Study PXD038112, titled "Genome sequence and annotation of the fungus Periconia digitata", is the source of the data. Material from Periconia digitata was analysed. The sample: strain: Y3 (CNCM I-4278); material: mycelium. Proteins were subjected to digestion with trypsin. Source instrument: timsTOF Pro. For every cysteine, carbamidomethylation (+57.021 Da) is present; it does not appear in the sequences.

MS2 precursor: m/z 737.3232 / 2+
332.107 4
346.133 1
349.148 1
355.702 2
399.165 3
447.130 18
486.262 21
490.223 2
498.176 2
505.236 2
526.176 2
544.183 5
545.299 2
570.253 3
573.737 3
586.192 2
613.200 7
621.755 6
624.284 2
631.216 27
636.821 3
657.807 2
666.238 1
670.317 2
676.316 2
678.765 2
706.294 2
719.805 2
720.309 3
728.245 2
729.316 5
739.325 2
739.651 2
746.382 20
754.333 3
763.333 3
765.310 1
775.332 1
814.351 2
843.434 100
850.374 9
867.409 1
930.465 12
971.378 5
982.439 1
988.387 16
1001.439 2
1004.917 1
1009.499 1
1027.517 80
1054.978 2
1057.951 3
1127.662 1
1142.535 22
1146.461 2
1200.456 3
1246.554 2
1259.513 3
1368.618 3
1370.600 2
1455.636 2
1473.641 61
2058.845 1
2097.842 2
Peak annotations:
486.262	y4+
746.382	y6+
843.434	y7+
930.465	y8+
1027.517	y9+
1142.535	y10+
332.107	b3+
447.130	b4+
544.183	b5+
631.216	b6+
988.387	b9+
1200.456	b11+
1009.499	y9-H2O+
526.176	b5-H2O+
613.200	b6-H2O+
1473.641	p+
570.253	PPYPD internal
Match: DSEDPSPPYPDVR
ID confidence: almost certain
Mods: none
Molecular formula: C63H92N16O25
Monoisotopic mass: 1472.6420 Da
Precursor mass error: -6.9 ppm
Explained intensity: 78%
Bond coverage: 7 of 12
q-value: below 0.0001
Source protein: Glutamine synthetase (PDIGIT_LOCUS12784, A0A9W4XVN8)
Location: 295-307
Taxon: Periconia digitata
Neutral mass: 1472.632 Da
Residues the ladder does not order: D1-E3, P8-Y9, P10-D11, V12-R13